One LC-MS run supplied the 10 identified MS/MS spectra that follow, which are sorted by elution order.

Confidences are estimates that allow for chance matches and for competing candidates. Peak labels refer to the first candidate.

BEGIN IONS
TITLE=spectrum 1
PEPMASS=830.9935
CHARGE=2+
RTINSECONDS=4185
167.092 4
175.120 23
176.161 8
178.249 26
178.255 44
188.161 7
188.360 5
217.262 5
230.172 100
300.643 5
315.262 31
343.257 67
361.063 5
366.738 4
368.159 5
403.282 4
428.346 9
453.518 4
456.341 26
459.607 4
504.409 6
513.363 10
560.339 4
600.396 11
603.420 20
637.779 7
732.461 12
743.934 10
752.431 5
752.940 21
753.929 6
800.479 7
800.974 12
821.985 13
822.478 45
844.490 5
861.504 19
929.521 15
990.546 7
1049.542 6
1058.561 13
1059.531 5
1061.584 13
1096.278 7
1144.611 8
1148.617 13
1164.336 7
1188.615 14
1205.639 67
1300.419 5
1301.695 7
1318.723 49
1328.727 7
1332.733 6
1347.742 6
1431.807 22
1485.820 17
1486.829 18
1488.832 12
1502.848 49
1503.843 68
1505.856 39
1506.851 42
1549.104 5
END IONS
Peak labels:
- y1+, 175.120
- y3+, 603.420
- y4+, 732.461
- y5+, 861.504
- y6+, 990.546
- y7+, 1061.584
- y8+, 1148.617
- y9+, 1205.639
- y10+, 1318.723
- b1+, 343.257
- b2+, 456.341
- b3+, 513.363
- b4+, 600.396
- b6+, 800.479
- b7+, 929.521
- b8+, 1058.561
- b10++, 743.934
- y9-NH3+, 1188.615
- y10-NH3+, 1301.695
- a1+, 315.262
- a2+, 428.346
- parent-H2O++, 821.985
- parent-NH3++, 822.478
- intact tag, 230.172
What it could be: {"(tmt)-LIGSAEEEAK(tmt)R": "99%"}

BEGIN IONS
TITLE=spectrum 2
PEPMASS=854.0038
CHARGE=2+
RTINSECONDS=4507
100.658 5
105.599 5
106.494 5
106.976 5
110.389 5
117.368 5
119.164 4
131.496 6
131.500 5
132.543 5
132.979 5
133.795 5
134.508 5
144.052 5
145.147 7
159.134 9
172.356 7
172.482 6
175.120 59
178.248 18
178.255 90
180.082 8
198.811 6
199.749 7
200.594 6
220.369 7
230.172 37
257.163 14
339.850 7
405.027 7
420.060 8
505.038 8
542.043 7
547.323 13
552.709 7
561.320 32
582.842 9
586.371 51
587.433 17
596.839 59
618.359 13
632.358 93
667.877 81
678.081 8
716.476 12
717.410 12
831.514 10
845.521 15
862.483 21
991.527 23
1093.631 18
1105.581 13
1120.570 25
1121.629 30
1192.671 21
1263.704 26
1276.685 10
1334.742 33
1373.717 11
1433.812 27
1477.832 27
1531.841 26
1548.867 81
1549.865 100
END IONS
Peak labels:
- y1+, 175.120
- y6+, 586.371
- y8+, 862.483
- y9+, 991.527
- y10+, 1120.570
- b1+, 587.433
- b2+, 716.476
- b3+, 845.521
- b5+, 1121.629
- b5++, 561.320
- b6+, 1192.671
- b6++, 596.839
- b7+, 1263.704
- b7++, 632.358
- b8+, 1334.742
- b8++, 667.877
- b9+, 1433.812
- b9++, 717.410
- y2-NH3+, 257.163
- a5+, 1093.631
- intact tag, 230.172
What it could be: {"(tmt)-K(tmt)EEFEAAAVVR": "99%"}

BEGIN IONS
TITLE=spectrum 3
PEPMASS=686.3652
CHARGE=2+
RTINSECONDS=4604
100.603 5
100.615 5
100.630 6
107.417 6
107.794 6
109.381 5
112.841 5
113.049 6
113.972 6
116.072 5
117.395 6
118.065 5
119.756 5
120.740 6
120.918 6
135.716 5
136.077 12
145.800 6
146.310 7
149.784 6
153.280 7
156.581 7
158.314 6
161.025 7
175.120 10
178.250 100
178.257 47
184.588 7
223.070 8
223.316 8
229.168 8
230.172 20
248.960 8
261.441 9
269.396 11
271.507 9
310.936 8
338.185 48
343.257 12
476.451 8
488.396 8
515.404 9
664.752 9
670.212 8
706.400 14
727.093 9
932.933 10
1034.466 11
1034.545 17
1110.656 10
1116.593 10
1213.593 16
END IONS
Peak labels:
- y1+, 175.120
- y2+, 338.185
- b1+, 343.257
- b4+, 706.400
- b7+, 1034.545
- Y immonium, 136.077
- intact tag, 230.172
What it could be: {"(tmt)-LAYEVNDYR": "95%"}

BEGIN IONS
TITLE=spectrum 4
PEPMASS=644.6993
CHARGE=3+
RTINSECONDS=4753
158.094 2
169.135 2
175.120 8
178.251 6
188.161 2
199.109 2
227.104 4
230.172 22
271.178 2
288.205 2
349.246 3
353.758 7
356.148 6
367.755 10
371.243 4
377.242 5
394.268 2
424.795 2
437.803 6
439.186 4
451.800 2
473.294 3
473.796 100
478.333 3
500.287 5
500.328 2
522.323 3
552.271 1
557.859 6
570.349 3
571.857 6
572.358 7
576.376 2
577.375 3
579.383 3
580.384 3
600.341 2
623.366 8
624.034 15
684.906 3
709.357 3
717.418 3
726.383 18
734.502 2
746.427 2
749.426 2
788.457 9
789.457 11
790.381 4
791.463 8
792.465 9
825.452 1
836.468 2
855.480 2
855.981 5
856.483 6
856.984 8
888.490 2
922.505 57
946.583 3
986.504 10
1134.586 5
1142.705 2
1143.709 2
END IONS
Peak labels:
- y1+, 175.120
- y2+, 288.205
- y6+, 790.381
- y8+, 986.504
- b1+, 377.242
- b2+, 734.502
- b2++, 367.755
- b4+, 946.583
- b4++, 473.796
- b5++, 522.323
- b6+, 1142.705
- b6++, 571.857
- b8++, 684.906
- b9++, 749.426
- y1-NH3+, 158.094
- y2-NH3+, 271.178
- y3-CH4SO+, 371.243
- y4-CH4SO+, 500.287
- y6-CH4SO+, 726.383
- y7-CH4SO+, 825.452
- y8-CH4SO+, 922.505
- y10-CH4SO+, 1134.586
- a1+, 349.246
- parent-CH4SO+++, 623.366
- internal PEE, 356.148
- internal PVPEE, 552.271
- internal K(tmt)PD, 570.349
- intact tag, 230.172
- b6++ M+1, 572.358
- b6+ M+1, 1143.709
What it could be: {"(tmt)-FK(tmt)PDPVPEEM(ox)LR": "99%"}

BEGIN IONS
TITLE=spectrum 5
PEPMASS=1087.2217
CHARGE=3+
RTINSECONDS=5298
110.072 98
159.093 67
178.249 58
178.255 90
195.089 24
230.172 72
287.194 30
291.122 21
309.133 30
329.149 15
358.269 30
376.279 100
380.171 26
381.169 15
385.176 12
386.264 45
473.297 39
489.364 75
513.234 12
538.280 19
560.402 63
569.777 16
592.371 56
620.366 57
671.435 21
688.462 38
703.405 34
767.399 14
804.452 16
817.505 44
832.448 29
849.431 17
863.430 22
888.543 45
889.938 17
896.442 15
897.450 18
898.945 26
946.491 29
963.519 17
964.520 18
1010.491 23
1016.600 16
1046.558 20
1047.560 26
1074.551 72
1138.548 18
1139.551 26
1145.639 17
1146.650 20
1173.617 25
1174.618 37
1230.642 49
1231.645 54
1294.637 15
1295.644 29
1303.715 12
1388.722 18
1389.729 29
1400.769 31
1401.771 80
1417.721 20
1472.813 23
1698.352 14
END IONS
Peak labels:
- y1+, 376.279
- y2+, 489.364
- y3+, 560.402
- y4+, 688.462
- y5+, 817.505
- y6+, 888.543
- y7+, 1016.600
- y8+, 1145.639
- y10+, 1303.715
- y11+, 1400.769
- b1+, 287.194
- b2+, 386.264
- b3+, 473.297
- b4+, 620.366
- b5+, 767.399
- b6+, 896.442
- b7+, 1010.491
- b8+, 1138.548
- b10+, 1294.637
- y4-NH3+, 671.435
- b5-CH4SO+, 703.405
- b6-CH4SO+, 832.448
- b7-CH4SO+, 946.491
- b8-CH4SO+, 1074.551
- b9-CH4SO+, 1173.617
- b10-CH4SO+, 1230.642
- a2+, 358.269
- a4+, 592.371
- internal HG, 195.089
- internal HGN, 309.133
- internal AEQ, 329.149
- internal HGNA, 380.171
- internal GWH, 381.169
- internal PSAE, 385.176
- internal PSAEQ, 513.234
- H immonium, 110.072
- W immonium, 159.093
- intact tag, 230.172
- b8+ M+1, 1139.551
- y8+ M+1, 1146.650
- b10-CH4SO+ M+1, 1231.645
What it could be: {"(tmt)-GVSFM(ox)ENQVGWHGNAPSAEQAEQALK(tmt)": "99%"}

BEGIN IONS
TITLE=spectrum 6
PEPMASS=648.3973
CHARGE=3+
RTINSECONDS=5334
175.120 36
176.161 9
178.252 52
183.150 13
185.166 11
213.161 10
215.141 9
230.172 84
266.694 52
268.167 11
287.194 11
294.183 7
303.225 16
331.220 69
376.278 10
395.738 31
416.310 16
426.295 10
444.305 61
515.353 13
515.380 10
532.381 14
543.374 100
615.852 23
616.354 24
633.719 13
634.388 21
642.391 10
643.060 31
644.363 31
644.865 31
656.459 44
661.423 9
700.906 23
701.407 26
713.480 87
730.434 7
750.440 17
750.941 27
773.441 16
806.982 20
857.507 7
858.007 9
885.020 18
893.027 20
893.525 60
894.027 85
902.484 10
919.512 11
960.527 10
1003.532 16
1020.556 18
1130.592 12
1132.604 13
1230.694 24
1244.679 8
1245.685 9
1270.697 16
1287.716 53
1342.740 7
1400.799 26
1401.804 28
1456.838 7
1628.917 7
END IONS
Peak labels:
- y1+, 175.120
- y2+, 532.381
- y2++, 266.694
- y3+, 661.423
- y4++, 395.738
- y5+, 919.512
- y6+, 1020.556
- y8+, 1230.694
- y8++, 615.852
- y9+, 1287.716
- y9++, 644.363
- y10+, 1400.799
- y10++, 700.906
- y11++, 750.440
- y12++, 806.982
- b1+, 331.220
- b2+, 444.305
- b3+, 543.374
- b4+, 656.459
- b5+, 713.480
- y2-NH3+, 515.353
- y4-NH3+, 773.441
- y5-NH3+, 902.484
- y6-NH3+, 1003.532
- y9-NH3+, 1270.697
- b2-H2O+, 426.295
- a1+, 303.225
- a2+, 416.310
- a3+, 515.380
- parent-H2O+++, 642.391
- internal IV-CO, 185.166
- internal IV, 213.161
- internal LT, 215.141
- internal LGP, 268.167
- internal EEK(tmt), 616.354
- intact tag, 230.172
- y9++ M+1, 644.865
- y10++ M+1, 701.407
- y11++ M+1, 750.941
- y10+ M+1, 1401.804
What it could be: {"(tmt)-TIVLGPLTEEEK(tmt)R": "99%"}

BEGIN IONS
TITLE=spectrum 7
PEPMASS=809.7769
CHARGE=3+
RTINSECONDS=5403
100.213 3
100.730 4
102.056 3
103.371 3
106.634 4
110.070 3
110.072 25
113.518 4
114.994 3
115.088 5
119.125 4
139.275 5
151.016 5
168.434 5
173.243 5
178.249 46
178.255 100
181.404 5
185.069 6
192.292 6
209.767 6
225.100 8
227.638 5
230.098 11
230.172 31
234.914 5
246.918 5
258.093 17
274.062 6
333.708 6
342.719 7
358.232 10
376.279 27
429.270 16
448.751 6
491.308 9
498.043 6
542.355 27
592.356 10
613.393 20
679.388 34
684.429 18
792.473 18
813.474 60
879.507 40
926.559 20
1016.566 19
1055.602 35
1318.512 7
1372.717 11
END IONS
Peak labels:
- y1+, 376.279
- y2+, 491.308
- y3+, 592.356
- y4+, 679.388
- y5+, 792.473
- y6+, 879.507
- y7+, 1016.566
- y10+, 1372.717
- b1+, 358.232
- b2+, 429.270
- b3+, 542.355
- b4+, 613.393
- b5+, 684.429
- b6+, 813.474
- b7+, 926.559
- b8+, 1055.602
- internal HS, 225.100
- internal PC(cam)-CO, 230.098
- internal PC(cam), 258.093
- E immonium, 102.056
- H immonium, 110.072
- intact tag, 230.172
What it could be: {"(tmt)-QALAAELEPC(cam)VHSLSTDK(tmt)": "99%"}

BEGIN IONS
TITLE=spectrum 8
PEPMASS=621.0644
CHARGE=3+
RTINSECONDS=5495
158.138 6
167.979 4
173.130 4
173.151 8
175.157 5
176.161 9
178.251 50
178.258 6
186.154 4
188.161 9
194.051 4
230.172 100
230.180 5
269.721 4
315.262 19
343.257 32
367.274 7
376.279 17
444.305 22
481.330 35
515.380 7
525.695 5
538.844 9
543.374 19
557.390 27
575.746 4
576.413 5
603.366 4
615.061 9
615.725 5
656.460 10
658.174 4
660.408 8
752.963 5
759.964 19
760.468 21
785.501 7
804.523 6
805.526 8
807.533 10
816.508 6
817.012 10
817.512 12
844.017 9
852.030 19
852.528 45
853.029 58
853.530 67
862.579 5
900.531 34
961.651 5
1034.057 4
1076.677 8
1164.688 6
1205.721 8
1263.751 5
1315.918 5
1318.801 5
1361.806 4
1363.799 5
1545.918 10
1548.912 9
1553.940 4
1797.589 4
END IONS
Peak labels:
- y1+, 376.279
- y2++, 367.274
- y3+, 862.579
- y4+, 961.651
- y4++, 481.330
- y5+, 1076.677
- y5++, 538.844
- y6+, 1205.721
- y6++, 603.366
- y7+, 1318.801
- y9++, 759.964
- b1+, 343.257
- b2+, 444.305
- b3+, 543.374
- b4+, 656.460
- b5+, 785.501
- b6+, 900.531
- a1+, 315.262
- a3+, 515.380
- parent-H2O+++, 615.061
- intact tag, 230.172
- y9++ M+1, 760.468
What it could be: {"(tmt)-LTVIEDVEK(tmt)K(tmt)": "99%"}

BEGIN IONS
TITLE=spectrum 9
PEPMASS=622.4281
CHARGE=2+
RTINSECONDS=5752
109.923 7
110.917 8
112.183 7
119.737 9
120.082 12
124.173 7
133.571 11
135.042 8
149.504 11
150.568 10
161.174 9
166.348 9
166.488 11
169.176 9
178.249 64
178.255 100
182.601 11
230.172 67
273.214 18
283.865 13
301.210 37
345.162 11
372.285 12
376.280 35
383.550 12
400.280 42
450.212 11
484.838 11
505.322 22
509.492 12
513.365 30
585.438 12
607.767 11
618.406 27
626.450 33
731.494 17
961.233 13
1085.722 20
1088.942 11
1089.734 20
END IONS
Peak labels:
- y1+, 376.280
- y2+, 505.322
- y3+, 618.406
- y4+, 731.494
- b1+, 301.210
- b2+, 400.280
- b3+, 513.365
- b4+, 626.450
- a1+, 273.214
- a2+, 372.285
- intact tag, 230.172
What it could be: {"(tmt)-AVLLIEK(tmt)": "99%"}

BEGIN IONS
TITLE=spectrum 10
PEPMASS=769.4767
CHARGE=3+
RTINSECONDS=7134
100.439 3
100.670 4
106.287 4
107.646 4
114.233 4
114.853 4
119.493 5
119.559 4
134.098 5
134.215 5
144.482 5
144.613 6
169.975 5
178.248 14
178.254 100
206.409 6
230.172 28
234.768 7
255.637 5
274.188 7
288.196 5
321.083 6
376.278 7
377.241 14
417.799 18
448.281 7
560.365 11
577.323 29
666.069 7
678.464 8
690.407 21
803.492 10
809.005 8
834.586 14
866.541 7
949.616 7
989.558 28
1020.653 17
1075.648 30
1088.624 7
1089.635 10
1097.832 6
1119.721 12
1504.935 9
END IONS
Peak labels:
- y1+, 376.278
- y3+, 834.586
- y3++, 417.799
- y4+, 949.616
- y5+, 1020.653
- y6+, 1119.721
- y6++, 560.365
- y11++, 809.005
- b1+, 377.241
- b2+, 448.281
- b3+, 577.323
- b4+, 690.407
- b5+, 803.492
- b7+, 989.558
- b8+, 1088.624
- intact tag, 230.172
What it could be: {"(tmt)-FAELLGEVVVADTK(tmt)K(tmt)": "99%"}

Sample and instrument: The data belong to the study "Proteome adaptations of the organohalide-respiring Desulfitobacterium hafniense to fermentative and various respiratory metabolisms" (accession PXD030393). The sample under study is from Desulfitobacterium hafniense DCB-2. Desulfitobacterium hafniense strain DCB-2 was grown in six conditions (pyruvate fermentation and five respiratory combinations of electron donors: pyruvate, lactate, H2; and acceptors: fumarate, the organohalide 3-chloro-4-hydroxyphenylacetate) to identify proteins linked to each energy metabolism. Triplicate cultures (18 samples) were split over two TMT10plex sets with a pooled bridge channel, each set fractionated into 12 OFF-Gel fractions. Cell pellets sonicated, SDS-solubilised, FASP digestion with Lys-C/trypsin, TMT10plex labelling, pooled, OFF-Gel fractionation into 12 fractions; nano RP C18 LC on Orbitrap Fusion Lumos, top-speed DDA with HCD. Experimental condition: strain: DCB-2; material: cells; extract: OFF-Gel peptide fraction; fraction: 03. The enzyme used for digestion was trypsin. The spectra come from Orbitrap Fusion Lumos, and fragmentation was by HCD.